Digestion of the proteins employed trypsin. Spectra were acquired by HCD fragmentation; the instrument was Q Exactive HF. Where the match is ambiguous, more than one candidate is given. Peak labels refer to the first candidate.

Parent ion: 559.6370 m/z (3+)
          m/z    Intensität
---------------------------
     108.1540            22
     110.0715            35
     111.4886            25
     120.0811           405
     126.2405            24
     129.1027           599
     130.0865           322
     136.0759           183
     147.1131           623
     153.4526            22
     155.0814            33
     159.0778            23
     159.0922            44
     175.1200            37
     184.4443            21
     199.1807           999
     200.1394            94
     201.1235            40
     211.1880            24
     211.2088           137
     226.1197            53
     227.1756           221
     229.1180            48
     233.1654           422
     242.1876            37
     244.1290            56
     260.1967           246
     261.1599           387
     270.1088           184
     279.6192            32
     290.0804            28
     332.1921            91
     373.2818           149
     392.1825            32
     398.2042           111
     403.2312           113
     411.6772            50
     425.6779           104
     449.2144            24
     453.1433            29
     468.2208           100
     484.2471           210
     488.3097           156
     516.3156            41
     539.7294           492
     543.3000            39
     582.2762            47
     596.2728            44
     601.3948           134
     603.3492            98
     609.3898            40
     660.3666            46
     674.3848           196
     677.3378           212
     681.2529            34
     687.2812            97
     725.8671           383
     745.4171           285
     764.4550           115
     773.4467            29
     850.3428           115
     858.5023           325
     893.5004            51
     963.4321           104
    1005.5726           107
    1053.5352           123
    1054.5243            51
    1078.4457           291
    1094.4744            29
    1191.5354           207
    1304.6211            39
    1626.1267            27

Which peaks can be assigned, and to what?
y(1)	147.1131
y(2)	260.1967
y(3)	373.2818
y(4)	488.3097
y(5)	601.3948
y(6)	764.4550
y(7)	893.5004
y(8)	1053.5352
y(11)++	677.3378
y(12)++	725.8671
y(12)+++	484.2471
b(2)	227.1756
b(11)	1304.6211
y(1)-H2O	129.1027
y(1)-NH3	130.0865
y(2)-H2O	242.1876
a(2)	199.1807
int PGD	270.1088
int YID	392.1825
int PGDK	398.2042
int C(+57.02)EY	453.1433
int PGDKC(+57.02)E	687.2812
imm(Y)	136.0759

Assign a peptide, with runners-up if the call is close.
1) LLPGDKC(+57.02)EYIDIIK: almost certain
Likely also present: IFLAASLAANK (2+), giving b(2) 261.1599, y(3) 332.1921, y(4) 403.2312, b(5) 516.3156, b(6) 603.3492, y(7) 674.3848, y(8) 745.4171, y(9) 858.5023, y(10) 1005.5726